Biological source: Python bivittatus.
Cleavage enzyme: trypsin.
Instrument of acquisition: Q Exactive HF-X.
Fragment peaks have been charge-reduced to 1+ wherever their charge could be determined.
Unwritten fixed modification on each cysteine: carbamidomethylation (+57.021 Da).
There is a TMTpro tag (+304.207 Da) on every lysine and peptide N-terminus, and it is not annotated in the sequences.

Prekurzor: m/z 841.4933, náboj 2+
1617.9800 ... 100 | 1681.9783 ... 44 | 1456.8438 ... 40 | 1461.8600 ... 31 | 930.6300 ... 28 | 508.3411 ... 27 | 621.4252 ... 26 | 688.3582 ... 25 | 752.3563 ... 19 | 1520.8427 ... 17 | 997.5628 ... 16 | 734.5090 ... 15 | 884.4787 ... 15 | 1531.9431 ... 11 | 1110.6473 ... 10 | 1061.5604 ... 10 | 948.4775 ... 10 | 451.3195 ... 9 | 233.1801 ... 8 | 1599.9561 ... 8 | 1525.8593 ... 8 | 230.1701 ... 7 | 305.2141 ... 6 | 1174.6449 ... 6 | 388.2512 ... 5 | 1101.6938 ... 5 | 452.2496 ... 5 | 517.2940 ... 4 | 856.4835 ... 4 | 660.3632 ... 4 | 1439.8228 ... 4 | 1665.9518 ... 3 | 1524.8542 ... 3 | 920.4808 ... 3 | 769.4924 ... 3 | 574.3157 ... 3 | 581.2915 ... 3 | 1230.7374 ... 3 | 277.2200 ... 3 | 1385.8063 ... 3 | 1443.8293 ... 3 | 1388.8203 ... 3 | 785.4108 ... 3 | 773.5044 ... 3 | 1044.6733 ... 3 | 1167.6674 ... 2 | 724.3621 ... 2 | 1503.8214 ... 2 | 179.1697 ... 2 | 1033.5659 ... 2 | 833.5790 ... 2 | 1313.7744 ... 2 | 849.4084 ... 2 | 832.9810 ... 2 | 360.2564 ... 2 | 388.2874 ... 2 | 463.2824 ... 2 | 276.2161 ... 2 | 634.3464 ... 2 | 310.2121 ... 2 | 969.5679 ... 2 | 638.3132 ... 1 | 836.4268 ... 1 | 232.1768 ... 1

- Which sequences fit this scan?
  M[Oxidation]EGNPVILGK
Confidence: firm, 99%

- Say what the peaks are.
  305.2141 -> tag ion; 310.2121 -> int PVI; 451.3195 -> y(1); 452.2496 -> b(1); 508.3411 -> y(2); 517.2940 -> b(2)-CH4SO; 574.3157 -> b(3)-CH4SO; 581.2915 -> b(2); 621.4252 -> y(3); 638.3132 -> b(3); 688.3582 -> b(4)-CH4SO; 724.3621 -> a(4); 734.5090 -> y(4); 752.3563 -> b(4); 785.4108 -> b(5)-CH4SO; 832.9810 -> parent-NH3++; 833.5790 -> y(5); 849.4084 -> b(5); 884.4787 -> b(6)-CH4SO; 920.4808 -> a(6); 930.6300 -> y(6); 948.4775 -> b(6); 997.5628 -> b(7)-CH4SO; 1033.5659 -> a(7); 1044.6733 -> y(7); 1061.5604 -> b(7); 1101.6938 -> y(8); 1110.6473 -> b(8)-CH4SO; 1167.6674 -> b(9)-CH4SO; 1174.6449 -> b(8); 1230.7374 -> y(9); 1681.9783 -> parent

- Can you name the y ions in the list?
  y1, y2, y3, y4, y5, y6, y7, y8 and y9.

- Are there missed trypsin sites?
  Zero missed sites.

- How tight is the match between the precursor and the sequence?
  The computed m/z is 841.4938; the error is therefore -0.6 ppm.

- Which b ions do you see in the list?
  b1, b2, b3, b4, b5, b6, b7 and b8.